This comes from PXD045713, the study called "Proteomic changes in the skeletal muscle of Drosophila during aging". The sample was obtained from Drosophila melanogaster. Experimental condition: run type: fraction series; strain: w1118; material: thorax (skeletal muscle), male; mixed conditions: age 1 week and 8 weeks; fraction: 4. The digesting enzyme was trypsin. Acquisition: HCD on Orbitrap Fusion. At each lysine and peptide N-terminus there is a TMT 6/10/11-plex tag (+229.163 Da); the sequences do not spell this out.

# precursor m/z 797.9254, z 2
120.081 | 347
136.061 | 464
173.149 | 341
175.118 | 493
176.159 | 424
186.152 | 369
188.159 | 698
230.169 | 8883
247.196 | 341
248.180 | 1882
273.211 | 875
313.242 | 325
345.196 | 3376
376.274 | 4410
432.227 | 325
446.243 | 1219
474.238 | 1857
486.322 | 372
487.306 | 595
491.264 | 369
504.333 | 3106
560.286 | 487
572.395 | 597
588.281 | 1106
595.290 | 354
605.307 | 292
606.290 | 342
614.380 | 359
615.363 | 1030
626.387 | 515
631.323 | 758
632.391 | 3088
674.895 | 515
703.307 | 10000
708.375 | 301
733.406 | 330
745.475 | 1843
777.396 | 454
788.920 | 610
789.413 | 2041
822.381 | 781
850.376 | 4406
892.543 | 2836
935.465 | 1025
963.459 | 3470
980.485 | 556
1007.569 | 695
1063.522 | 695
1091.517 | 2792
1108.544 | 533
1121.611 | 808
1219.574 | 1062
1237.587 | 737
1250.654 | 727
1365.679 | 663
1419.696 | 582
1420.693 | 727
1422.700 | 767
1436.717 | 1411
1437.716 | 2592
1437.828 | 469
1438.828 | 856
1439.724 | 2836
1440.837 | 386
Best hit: DENDFLQQK (prob. 99%)
Elemental formula: C64[13C]8H113N15[15N]2O23; Share of listed intensity explained: 72%; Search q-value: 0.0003; Source protein: Karst, isoform E (kst, A8JNJ6); Protein positions: 3840-3848; Organism: Drosophila melanogaster; Observed mass: 1593.836 Da; Stretches of unproven order: none
Peak annotations: 376.274 [y(1)], 504.333 [y(2)], 632.391 [y(3)], 745.475 [y(4)], 892.543 [y(5)], 1007.569 [y(6)], 1121.611 [y(7)], 1250.654 [y(8)], 345.196 [b(1)], 474.238 [b(2)], 588.281 [b(3)], 703.307 [b(4)], 850.376 [b(5)], 963.459 [b(6)], 1091.517 [b(7)], 1219.574 [b(8)], 486.322 [y(2)-H2O], 487.306 [y(2)-NH3], 614.380 [y(3)-H2O], 615.363 [y(3)-NH3], 446.243 [a(2)], 560.286 [a(3)], 822.381 [a(5)], 935.465 [a(6)], 1063.522 [a(7)], 788.920 [precursor-H2O 2+], 789.413 [precursor-NH3 2+], 120.081 [Imm-F], 230.169 [intact tag]